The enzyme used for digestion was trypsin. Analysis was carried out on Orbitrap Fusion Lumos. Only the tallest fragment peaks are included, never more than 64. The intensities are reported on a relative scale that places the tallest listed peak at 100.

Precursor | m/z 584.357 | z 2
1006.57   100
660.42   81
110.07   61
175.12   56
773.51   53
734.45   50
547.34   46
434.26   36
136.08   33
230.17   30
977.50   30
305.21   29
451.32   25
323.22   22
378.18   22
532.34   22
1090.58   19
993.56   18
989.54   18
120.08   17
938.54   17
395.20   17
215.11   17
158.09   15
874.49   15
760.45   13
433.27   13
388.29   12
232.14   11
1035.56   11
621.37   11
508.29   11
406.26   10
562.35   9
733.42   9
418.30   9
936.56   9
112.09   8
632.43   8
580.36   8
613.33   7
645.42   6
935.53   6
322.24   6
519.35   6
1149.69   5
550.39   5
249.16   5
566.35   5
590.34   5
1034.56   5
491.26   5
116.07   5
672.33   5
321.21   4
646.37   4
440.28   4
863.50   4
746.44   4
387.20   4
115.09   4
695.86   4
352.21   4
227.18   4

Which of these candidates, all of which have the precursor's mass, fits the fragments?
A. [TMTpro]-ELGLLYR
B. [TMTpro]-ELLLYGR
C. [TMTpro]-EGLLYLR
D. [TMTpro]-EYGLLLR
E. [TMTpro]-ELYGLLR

Candidate B.

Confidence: secure, 99%
Identified fragments:
imm(R-NH3): 112.09
imm(Y): 136.08
y1-NH3: 158.09
y1: 175.12
y2-NH3: 215.11
internal LL: 227.18
y2: 232.14
intact tag: 305.21
y3-NH3: 378.18
y3: 395.20
a1: 406.26
b1: 434.26
y4-NH3: 491.26
y4: 508.29
a2: 519.35
b2: 547.34
y5: 621.37
a3: 632.43
b3: 660.42
y6: 734.45
b4: 773.51